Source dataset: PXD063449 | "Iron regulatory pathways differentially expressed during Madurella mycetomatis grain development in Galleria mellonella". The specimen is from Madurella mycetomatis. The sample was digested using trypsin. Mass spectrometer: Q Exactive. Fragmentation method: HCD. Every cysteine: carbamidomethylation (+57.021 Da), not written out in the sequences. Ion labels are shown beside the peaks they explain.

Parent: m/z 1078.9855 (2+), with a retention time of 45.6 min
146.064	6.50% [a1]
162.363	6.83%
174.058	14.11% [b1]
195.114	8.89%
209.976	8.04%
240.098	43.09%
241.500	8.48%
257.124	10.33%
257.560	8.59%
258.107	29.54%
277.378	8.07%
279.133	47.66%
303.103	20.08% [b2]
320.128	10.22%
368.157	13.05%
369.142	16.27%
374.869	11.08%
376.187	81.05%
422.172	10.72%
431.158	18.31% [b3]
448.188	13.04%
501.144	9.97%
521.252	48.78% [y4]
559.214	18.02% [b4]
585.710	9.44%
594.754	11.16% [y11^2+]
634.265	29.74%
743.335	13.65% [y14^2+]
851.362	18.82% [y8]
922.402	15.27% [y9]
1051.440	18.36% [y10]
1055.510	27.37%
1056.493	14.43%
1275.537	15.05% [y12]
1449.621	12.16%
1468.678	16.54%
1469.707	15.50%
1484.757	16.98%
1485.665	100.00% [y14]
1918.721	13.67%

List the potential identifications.
[Acetyl]-MEQQIPLSHEASAGDTNMR [0.99]

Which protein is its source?
Pyridoxamine 5'-phosphate oxidase (MMYC01_203880, A0A175W9G3), residues 1 to 19.

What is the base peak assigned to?
m/z 1485.665 corresponds to y14, i.e. the last 14 residues (PLSHEASAGDTNMR), charge 1+.